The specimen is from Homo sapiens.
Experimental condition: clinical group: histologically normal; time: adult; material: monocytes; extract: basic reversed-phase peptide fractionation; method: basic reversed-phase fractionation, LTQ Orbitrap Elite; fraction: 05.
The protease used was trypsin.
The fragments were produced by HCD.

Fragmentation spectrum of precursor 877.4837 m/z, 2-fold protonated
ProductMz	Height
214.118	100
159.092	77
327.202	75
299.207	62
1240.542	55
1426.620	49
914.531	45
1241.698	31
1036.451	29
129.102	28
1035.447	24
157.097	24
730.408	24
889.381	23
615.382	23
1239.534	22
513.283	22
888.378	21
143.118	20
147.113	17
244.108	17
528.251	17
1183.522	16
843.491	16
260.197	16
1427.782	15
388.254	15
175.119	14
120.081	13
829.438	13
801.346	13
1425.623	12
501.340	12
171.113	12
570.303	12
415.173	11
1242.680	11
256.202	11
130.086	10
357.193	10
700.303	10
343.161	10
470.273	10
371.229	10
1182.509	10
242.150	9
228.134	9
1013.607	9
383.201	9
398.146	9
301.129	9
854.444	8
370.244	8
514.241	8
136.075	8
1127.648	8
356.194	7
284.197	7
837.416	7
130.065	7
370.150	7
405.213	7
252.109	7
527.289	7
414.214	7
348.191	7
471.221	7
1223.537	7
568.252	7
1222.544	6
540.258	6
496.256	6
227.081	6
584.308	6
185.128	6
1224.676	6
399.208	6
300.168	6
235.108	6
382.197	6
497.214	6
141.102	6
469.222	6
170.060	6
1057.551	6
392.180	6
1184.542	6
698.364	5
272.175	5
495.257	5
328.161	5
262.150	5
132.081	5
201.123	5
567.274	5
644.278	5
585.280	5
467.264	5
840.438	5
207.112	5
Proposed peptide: (carb)-LGIWGGNVALDNLQIK
Estimated confidence: 99%
Mods: carbamylation on the N-terminus
Formula: C79H128N22O23
Calculated monoisotopic mass: 1752.9523 Da
Precursor mass error: +0.3 ppm
Protein: Intermembrane lipid transfer protein VPS13C (VPS13C, Q709C8)
Protein positions: 29-44
Observed mass: 1752.953 Da
Residues the ladder does not order: none
Matched peaks: {"129.10": "a1", "130.09": "y1-NH3", "143.12": "int GI-CO", "147.11": "y1", "157.10": "b1", "159.09": "immonium W", "171.11": "int GI", "185.13": "int AL", "214.12": "b2", "228.13": "int NL", "242.15": "int LQ", "244.11": "int WG", "260.20": "y2", "284.20": "int VAL", "299.21": "a3", "301.13": "int WGG", "327.20": "b3", "328.16": "int GGNV", "343.16": "int LDN", "356.19": "int NLQ", "357.19": "int GIW", "370.24": "y3-H2O", "371.23": "y3-NH3", "388.25": "y3", "414.21": "int GIWG", "415.17": "int WGGN", "471.22": "int DNLQ", "501.34": "y4", "513.28": "b4", "570.30": "b5", "615.38": "y5", "730.41": "y6", "840.44": "b8", "843.49": "y7", "914.53": "y8", "1013.61": "y9", "1127.65": "y10"}